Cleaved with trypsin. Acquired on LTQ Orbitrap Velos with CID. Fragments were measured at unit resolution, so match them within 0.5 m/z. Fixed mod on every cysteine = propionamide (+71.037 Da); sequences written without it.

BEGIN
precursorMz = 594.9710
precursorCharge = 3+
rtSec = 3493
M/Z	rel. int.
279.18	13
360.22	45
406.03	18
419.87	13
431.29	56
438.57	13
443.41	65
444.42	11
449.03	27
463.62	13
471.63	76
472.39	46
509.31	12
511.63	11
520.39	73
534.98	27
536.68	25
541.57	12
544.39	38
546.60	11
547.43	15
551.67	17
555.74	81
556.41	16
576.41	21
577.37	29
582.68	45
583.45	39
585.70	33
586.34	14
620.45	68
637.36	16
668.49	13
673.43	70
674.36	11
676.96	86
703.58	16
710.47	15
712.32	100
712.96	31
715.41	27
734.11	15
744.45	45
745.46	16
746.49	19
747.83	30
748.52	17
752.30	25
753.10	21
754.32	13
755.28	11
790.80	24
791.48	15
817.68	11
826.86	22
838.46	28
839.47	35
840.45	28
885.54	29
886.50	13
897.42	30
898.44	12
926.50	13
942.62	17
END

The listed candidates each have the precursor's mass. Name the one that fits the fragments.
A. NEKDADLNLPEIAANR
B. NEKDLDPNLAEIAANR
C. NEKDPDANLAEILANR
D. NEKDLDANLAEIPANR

B

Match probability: 99%
Peak identities: 360.22 (y_3), 431.29 (y_4), 544.39 (y_5), 673.43 (y_6), 744.45 (y_7), 534.98 (y_10(2+)), 715.41 (b_6), 926.50 (b_8), 520.39 (b_9(2+)), 555.74 (b_10(2+)), 620.45 (b_11(2+)), 676.96 (b_12(2+)), 712.32 (b_13(2+)), 747.83 (b_14(2+)), 703.58 (b_13-H2O(2+)), 674.36 (y_6 isotope), 745.46 (y_7 isotope)